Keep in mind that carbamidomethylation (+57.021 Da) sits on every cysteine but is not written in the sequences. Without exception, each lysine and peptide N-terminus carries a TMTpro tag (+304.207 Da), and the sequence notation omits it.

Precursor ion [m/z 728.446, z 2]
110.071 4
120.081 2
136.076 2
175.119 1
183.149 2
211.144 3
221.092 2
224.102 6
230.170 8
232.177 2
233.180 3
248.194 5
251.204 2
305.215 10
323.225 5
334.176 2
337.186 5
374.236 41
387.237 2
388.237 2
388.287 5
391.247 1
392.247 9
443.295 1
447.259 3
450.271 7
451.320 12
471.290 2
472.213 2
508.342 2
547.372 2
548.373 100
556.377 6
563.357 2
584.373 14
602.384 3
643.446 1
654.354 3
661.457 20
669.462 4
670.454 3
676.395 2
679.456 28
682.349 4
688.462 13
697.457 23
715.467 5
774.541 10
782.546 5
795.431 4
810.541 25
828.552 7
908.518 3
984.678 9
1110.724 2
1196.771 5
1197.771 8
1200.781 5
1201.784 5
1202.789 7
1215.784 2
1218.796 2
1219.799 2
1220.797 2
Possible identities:
1) S(ph)PILLPK [confident, 99%]
PTMs: phosphorylation on S1 | Chemical formula: C53[13C]14H117N10[15N]4O18P | Calculated monoisotopic mass: 1454.8759 Da | Backbone bonds with an ion: 5 of 6 | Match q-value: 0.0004 | Protein: Protein bicaudal D homolog 2 (BICD2, Q8TD16) | Protein positions: 582-588 | Organism: Homo sapiens | Precursor neutral mass: 1454.877 Da
Peak labels:
548.373 y2
679.456 parent-H3PO4++
810.541 b5-H3PO4
697.457 b4-H3PO4
661.457 y3
584.373 b3-H3PO4
451.320 y1
305.215 whole tag
774.541 y4
984.678 y6
682.349 b3
795.431 b4
654.354 a3
908.518 b5
211.144 internal-PI
183.149 internal-PI-CO
471.290 b2-H3PO4
472.213 b1
643.446 y3-H2O

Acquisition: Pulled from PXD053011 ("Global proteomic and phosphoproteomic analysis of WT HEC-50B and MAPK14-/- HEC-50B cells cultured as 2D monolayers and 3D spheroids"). The specimen is from Homo sapiens. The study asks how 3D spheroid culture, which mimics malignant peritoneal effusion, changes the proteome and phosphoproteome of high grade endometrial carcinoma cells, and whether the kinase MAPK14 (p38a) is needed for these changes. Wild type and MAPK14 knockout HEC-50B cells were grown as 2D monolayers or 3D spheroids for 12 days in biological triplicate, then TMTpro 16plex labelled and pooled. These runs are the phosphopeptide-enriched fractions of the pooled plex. Sample conditions: strain: HEC-50B; material: cells; time: 12 days culture; extract: phosphopeptides (Fe-NTA enrichment); mixed conditions: wild type and MAPK14 knockout, 2D monolayer and 3D spheroid; fraction: 1. The proteins had been digested by trypsin. Data were collected with HCD fragmentation on Orbitrap Exploris 480.